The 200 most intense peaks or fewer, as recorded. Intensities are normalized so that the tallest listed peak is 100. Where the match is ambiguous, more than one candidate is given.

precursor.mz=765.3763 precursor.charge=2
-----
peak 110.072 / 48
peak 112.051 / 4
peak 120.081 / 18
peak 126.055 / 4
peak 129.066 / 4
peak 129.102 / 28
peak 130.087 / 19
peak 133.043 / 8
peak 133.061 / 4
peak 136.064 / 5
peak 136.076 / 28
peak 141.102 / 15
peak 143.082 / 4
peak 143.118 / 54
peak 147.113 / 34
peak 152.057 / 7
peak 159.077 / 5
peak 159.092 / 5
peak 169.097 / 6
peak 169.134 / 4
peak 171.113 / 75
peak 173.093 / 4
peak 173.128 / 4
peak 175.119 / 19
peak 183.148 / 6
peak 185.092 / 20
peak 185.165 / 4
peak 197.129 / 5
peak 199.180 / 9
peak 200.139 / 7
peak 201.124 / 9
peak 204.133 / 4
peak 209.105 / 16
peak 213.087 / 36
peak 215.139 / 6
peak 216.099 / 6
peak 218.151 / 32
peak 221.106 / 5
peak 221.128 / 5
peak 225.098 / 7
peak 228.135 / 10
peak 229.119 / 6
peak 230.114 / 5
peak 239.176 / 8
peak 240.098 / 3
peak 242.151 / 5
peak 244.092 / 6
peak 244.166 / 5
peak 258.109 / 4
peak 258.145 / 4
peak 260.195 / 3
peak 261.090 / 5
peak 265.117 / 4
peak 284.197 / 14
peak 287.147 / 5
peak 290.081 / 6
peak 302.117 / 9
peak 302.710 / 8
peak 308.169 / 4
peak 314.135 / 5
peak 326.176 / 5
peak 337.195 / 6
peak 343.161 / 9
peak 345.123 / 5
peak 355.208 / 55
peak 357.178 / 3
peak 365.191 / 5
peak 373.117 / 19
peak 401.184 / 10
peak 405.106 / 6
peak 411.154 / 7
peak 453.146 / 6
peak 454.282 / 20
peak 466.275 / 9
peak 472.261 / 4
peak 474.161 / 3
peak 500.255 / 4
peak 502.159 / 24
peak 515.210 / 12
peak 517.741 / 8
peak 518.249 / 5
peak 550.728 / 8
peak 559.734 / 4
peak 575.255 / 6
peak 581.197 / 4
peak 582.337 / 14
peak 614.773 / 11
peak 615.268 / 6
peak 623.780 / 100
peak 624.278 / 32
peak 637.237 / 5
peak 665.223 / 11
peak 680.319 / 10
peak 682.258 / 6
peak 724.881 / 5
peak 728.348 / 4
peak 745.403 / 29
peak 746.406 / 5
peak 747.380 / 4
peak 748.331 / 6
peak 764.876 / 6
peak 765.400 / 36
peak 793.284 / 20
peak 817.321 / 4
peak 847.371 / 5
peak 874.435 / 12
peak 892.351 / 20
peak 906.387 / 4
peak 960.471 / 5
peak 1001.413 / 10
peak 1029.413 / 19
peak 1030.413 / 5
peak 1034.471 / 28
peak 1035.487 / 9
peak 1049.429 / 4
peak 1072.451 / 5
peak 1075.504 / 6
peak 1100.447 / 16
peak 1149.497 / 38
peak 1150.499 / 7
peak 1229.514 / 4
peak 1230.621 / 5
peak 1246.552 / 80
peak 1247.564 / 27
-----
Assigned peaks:
y1 147.113
y2 218.151
y3 355.208
y4 454.282
y5 582.337
y6 745.403
y7 874.435
y8 1034.471
y8++ 517.741
y9 1149.497
y9++ 575.255
y10 1246.552
y10++ 623.780
y11++ 680.319
b2 171.113
b3 284.197
y1-H2O 129.102
y1-NH3 130.087
y2-H2O 200.139
y2-NH3 201.124
y10-NH3 1229.514
y10-H2O++ 614.773
y12-NH3++ 728.348
a2 143.118
internal PD-CO 185.092
internal HA 209.105
internal PD 213.087
internal QV 228.135
internal C[+57.0215]E 290.081
internal QVH 365.191
internal PDC[+57.0215] 373.117
internal DC[+57.0215]E 405.106
internal C[+57.0215]EY 453.146
internal PDC[+57.0215]E 502.159
internal PDC[+57.0215]EY 665.223
internal PDC[+57.0215]EYQ 793.284
Imm-H 110.072
Imm-C(cam) 133.043
Imm-Y 136.076
y10++ 13C 624.278
y6 13C 746.406
y9 13C 1150.499
y10 13C 1247.564
Proposed sequence: GLLPDC[+57.0215]EYQVHAK
Probability: 99%
PTMs: carbamidomethylation on C6
Molecular formula: C67H104N18O21S
Precursor mass error: +2.4 ppm
Intensity explained: 65%
Bond coverage: 11 of 12
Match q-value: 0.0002
Protein match: Nicotinic receptor-associated protein 4 (nra-4, H2KYE0)
Residues: 924-936
Organism: Caenorhabditis elegans
Precursor neutral mass: 1528.738 Da

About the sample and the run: The study covers Caenorhabditis elegans and Homo sapiens. The study examines how metazoan cells clear proteins made by stop codon readthrough into the 3′UTR, involving the BAG6 chaperone complex and the ribosome collision sensor GCN1. Proteomics covers affinity pull-downs (GFP-Trap interactome and mRNA pull-down of a YFP reporter) from C. elegans and samples from human HEK293 cells. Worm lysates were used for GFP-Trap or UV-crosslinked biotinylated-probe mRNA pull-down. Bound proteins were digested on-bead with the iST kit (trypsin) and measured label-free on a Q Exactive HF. Digest: trypsin. Spectra from Q Exactive HF, fragmentation method HCD.